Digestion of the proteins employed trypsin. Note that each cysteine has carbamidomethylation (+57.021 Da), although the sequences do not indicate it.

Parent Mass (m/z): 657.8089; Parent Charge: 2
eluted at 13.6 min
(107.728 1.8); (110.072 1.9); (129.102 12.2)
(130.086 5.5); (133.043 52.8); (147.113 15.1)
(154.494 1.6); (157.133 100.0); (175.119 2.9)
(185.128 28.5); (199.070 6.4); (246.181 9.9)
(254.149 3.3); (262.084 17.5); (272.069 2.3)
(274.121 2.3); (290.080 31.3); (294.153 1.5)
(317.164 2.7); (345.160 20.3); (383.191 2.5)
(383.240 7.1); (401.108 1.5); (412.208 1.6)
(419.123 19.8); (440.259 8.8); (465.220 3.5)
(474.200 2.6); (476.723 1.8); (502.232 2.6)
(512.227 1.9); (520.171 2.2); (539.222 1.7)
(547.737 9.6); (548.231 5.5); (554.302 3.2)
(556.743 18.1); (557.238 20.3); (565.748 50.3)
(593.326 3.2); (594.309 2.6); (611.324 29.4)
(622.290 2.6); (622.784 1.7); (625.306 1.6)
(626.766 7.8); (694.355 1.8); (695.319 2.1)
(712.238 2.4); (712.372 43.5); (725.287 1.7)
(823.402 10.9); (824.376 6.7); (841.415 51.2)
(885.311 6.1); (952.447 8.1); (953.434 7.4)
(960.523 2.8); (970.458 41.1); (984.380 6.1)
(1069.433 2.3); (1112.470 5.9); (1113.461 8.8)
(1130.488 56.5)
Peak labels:
- imm(H), 110.072
- y1-H2O, 129.102
- y1-NH3, 130.086
- imm(C(cam)), 133.043
- y1, 147.113
- a2, 157.133
- b2, 185.128
- y2, 246.181
- int CE-CO, 262.084
- int CE-H2O, 272.069
- int IC, 274.121
- int CE, 290.080
- a3, 317.164
- b3, 345.160
- y3, 383.240
- y8-H2O 2+, 412.208
- int CEE, 419.123
- y4, 440.259
- b4, 474.200
- y9-H2O 2+, 476.723
- int CEET, 520.171
- y5, 554.302
- y10-H2O 2+, 556.743
- y10-NH3 2+, 557.238
- y10 2+, 565.748
- y6, 611.324
- y11 2+, 622.290
- y7, 712.372
- y8-H2O, 823.402
- y8, 841.415
- y9-H2O, 952.447
- y9-NH3, 953.434
- y9, 970.458
- b10, 1069.433
- y10-H2O, 1112.470
- y10-NH3, 1113.461
- y10, 1130.488
Candidate: AICEETGNGHVK (0.99)
PTMs: only the fixed ones | Elemental formula: C53H87N17O20S | Monoisotopic mass: 1313.6034 Da | Mass error: -0.1 ppm | Matched intensity: 88% | Bond coverage: 11 of 11 | Order taken from the database: none